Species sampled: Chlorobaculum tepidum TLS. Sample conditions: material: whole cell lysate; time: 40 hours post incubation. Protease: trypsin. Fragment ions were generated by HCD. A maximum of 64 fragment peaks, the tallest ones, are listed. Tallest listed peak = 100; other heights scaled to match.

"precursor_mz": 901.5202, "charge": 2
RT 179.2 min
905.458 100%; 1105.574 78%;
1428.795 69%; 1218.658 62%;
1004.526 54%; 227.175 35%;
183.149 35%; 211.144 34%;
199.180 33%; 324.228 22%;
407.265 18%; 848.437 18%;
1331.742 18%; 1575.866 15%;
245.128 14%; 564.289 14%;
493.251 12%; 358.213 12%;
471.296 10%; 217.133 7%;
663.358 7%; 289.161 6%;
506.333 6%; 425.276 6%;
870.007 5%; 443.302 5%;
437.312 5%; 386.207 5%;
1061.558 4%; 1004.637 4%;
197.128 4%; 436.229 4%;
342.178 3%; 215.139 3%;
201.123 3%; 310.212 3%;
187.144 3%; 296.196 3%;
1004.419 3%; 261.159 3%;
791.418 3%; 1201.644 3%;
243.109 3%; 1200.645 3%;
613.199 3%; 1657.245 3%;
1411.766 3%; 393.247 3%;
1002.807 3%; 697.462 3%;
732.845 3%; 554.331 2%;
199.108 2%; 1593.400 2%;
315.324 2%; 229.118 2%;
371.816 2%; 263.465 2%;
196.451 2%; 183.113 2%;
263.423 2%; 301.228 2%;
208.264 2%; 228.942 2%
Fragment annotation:
y3 289.16
y4 436.23
y5 493.25
y6 564.29
y7 663.36
y8 791.42
y9 848.44
y10 905.46
y11 1004.53
y12 1105.57
y13 1218.66
y14 1331.74
y15 1428.80
y16 1575.87
b2 227.18
b4 471.30
b6 697.46
y13-H2O 1200.65
y15-NH3 1411.77
a2 199.18
a4 443.30
int TV-H2O 183.11
int PI-CO 183.15
int LT-CO 187.14
int LT-H2O 197.13
int TV 201.12
int PI 211.14
int LT 215.14
int FP-CO 217.13
int GGQ 243.11
int FP 245.13
int IF 261.16
int PIL 324.23
int VGGQ 342.18
int IFP 358.21
int PILT 425.28
y13-H2O iso1 1201.64
Proposed sequence: IIFPILTVGGQVAGFGGR 99%
Modifications: none | Chemical formula: C85H136N22O21 | Monoisotopic mass: 1801.0250 Da | Error: +0.4 ppm | Backbone bonds with an ion: 14 of 17 | Protein match: DNA primase (dnaG, Q8KC38) | Position in protein: 197-214 | Observed mass: 1801.026 Da